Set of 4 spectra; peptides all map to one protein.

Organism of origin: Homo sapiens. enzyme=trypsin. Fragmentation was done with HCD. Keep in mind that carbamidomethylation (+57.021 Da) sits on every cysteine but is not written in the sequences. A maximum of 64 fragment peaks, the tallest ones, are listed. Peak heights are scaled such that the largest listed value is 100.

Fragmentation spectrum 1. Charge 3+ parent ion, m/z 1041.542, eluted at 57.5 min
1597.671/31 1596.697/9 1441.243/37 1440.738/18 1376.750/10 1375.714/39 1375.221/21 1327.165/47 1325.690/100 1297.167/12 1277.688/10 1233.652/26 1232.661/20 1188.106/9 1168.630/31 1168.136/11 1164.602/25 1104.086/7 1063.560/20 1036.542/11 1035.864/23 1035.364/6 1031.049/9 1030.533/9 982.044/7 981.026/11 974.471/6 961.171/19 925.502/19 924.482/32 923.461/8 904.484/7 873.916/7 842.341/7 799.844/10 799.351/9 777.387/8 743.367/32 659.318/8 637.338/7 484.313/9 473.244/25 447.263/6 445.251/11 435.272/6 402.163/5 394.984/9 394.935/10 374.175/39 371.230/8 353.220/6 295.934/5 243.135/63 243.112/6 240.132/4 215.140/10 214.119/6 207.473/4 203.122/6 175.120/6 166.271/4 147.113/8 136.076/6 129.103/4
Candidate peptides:
1. LEMVGEEGAFVIGREEVLTEEELTTTLK - very high
Identified fragments: 147.113 = y1, 1063.560 = y9, 1164.602 = y10, 1277.688 = y11, 1376.750 = y12, 924.482 = y16²⁺, 981.026 = y17²⁺, 1104.086 = y19²⁺, 1168.136 = y21²⁺, 1232.661 = y22²⁺, 1297.167 = y23²⁺, 1325.690 = y24²⁺, 1375.221 = y25²⁺, 1440.738 = y26²⁺, 243.135 = b2, 374.175 = b3, 473.244 = b4, 659.318 = b6, 873.916 = b16²⁺, 923.461 = b17²⁺, 1030.533 = b19²⁺, 129.103 = y1-H2O, 215.140 = a2, 445.251 = a4, 1035.864 = p-NH3³⁺, 1375.714 = y25²⁺ 13C, 1441.243 = y26²⁺ 13C

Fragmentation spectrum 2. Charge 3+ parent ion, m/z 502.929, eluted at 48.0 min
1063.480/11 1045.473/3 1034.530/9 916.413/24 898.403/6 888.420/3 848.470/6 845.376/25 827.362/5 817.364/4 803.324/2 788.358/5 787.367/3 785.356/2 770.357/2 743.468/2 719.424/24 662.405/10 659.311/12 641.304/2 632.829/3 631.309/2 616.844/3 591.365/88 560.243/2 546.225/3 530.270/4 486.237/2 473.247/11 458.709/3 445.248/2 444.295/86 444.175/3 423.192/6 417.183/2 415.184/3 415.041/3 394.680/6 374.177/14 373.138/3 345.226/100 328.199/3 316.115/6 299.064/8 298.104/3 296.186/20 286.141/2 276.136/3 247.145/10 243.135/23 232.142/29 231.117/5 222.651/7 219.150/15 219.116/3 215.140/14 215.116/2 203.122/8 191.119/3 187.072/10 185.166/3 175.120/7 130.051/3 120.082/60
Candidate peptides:
1. LEMVGEEGAFVIGR - very high
Identified fragments: 175.120 = y1, 232.142 = y2, 345.226 = y3, 444.295 = y4, 222.651 = y4²⁺, 591.365 = y5, 296.186 = y5²⁺, 662.405 = y6, 719.424 = y7, 848.470 = y8, 1034.530 = y10, 632.829 = y12²⁺, 243.135 = b2, 374.177 = b3, 473.247 = b4, 530.270 = b5, 659.311 = b6, 788.358 = b7, 845.376 = b8, 916.413 = b9, 1063.480 = b10, 215.116 = y2-NH3, 328.199 = y3-NH3, 641.304 = b6-H2O, 827.362 = b8-H2O, 898.403 = b9-H2O, 1045.473 = b10-H2O, 215.140 = a2, 445.248 = a4, 888.420 = a9, 187.072 = internal GE, 191.119 = internal AF-CO, 203.122 = internal MV-CO, 219.116 = internal AF, 219.150 = internal FV-CO, 231.117 = internal MV, 247.145 = internal FV, 276.136 = internal GAF, 286.141 = internal VGE, 298.104 = internal GEE-H2O, 316.115 = internal GEE, 373.138 = internal GEEG, 415.184 = internal VGEE, 417.183 = internal EMVG, 120.082 = imm F

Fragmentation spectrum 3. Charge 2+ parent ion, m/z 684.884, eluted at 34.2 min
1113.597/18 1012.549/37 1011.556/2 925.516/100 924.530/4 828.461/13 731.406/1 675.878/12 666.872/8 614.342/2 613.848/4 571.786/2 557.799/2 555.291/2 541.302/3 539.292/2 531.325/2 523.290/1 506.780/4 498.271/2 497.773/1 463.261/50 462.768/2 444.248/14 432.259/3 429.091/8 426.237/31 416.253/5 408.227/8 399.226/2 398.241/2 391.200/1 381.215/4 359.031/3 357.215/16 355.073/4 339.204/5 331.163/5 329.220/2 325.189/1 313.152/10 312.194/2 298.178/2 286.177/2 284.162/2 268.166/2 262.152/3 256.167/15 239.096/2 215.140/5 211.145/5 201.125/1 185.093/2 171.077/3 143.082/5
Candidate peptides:
1. AALTSPPAQ(+0.98)VAVSR - very high
Identified fragments: 262.152 = y2, 432.259 = y4, 531.325 = y5, 731.406 = y7, 828.461 = y8, 925.516 = y9, 463.261 = y9²⁺, 1012.549 = y10, 506.780 = y10²⁺, 1113.597 = y11, 613.848 = y12²⁺, 143.082 = b2, 256.167 = b3, 357.215 = b4, 444.248 = b5, 541.302 = b6, 497.773 = y10-H2O²⁺, 339.204 = b4-H2O, 426.237 = b5-H2O, 523.290 = b6-H2O, 329.220 = a4, 416.253 = a5, 675.878 = p-H2O²⁺, 185.093 = internal SP, 215.140 = internal LT, 268.166 = internal ALT-H2O, 286.177 = internal ALT, 399.226 = internal LTSP

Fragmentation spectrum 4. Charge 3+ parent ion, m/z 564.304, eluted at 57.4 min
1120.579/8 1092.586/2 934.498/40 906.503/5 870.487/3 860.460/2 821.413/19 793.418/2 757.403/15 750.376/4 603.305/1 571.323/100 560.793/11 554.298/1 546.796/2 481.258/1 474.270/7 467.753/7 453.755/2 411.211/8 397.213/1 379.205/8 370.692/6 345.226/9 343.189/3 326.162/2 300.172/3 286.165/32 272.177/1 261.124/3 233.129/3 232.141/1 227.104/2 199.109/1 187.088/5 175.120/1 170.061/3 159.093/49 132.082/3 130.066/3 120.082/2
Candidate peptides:
1. WRPYFALWPELGR - very high
Identified fragments: 175.120 = y1, 232.141 = y2, 345.226 = y3, 474.270 = y4, 571.323 = y5, 286.165 = y5²⁺, 757.403 = y6, 379.205 = y6²⁺, 870.487 = y7, 343.189 = b2, 603.305 = b4, 750.376 = b5, 821.413 = b6, 411.211 = b6²⁺, 934.498 = b7, 467.753 = b7²⁺, 1120.579 = b8, 560.793 = b8²⁺, 554.298 = y5-NH3, 370.692 = y6-NH3²⁺, 326.162 = b2-NH3, 793.418 = a6, 906.503 = a7, 1092.586 = a8, 199.109 = internal PE-CO, 227.104 = internal PE, 233.129 = internal PY-CO, 261.124 = internal PY, 272.177 = internal LW-CO, 300.172 = internal LW, 397.213 = internal PELG, 120.082 = imm F, 159.093 = imm W

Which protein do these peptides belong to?
N-lysine methyltransferase SETD6 (SETD6, Q8TBK2).

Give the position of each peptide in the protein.
AALTSPPAQVAVSR (55-68), WRPYFALWPELGR (140-152), LEMVGEEGAFVIGR (345-358), LEMVGEEGAFVIGREEVLTEEELTTTLK (345-372).

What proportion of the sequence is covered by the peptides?
They account for 55 of the protein's 473 residues (12%).